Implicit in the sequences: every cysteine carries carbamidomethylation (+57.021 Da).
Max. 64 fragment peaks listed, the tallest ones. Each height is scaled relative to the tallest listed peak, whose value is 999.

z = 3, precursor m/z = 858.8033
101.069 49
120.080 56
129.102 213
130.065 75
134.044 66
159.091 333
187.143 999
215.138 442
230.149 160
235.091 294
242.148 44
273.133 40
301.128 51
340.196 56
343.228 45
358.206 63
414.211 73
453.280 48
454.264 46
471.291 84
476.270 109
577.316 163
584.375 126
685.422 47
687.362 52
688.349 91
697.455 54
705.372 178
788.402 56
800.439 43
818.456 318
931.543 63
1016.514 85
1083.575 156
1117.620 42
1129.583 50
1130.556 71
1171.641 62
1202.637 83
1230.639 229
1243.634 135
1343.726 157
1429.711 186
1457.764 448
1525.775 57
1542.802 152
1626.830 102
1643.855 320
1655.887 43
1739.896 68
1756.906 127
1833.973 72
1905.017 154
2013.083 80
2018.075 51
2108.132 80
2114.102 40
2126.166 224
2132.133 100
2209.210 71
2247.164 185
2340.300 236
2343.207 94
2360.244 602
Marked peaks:
187.143 → a2+
2360.244 → y20+
1457.764 → b13+
215.138 → b2+
159.091 → imm. W
1643.855 → b14+
818.456 → y7+
235.091 → y2+
2340.300 → b20+
1230.639 → b11+
2247.164 → y19+
705.372 → y6+
577.316 → y5+
230.149 → internal-TK
1343.726 → b12+
1083.575 → b10+
1905.017 → y16+
476.270 → y4+
1626.830 → b14-NH3+
2132.133 → y18+
2343.207 → y20-NH3+
688.349 → y6-NH3+
471.291 → internal-IQTK
414.211 → internal-INW
1833.973 → y15+
2209.210 → b19-H2O+
1739.896 → b15-NH3+
134.044 → y1+
358.206 → internal-QTK
931.543 → y8+
340.196 → internal-QTK-H2O
120.080 → imm. F
687.362 → y6-H2O+
2018.075 → y17+
301.128 → internal-NW
101.069 → imm. Q
242.148 → internal-IQ
800.439 → y7-H2O+
1117.620 → y9+
273.133 → internal-NW-CO
2114.102 → y18-H2O+
Putative IDs:
* TILDNLAARDFINWLIQTKITD (secure, 99%)
Modifications: none
Matched intensity: 76%
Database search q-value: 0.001
From protein: Pro-glucagon (GCG, P01275)
Species: Homo sapiens
Precursor neutral mass: 2573.388 Da
Order taken from the database: T1-I2, A8-D10, K19-I20

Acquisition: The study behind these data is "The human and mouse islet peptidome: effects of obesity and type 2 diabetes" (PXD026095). Species in the dataset: Homo sapiens and Mus musculus. The peptides were not produced by a protease digestion step. Mass spectrometer used: Q Exactive.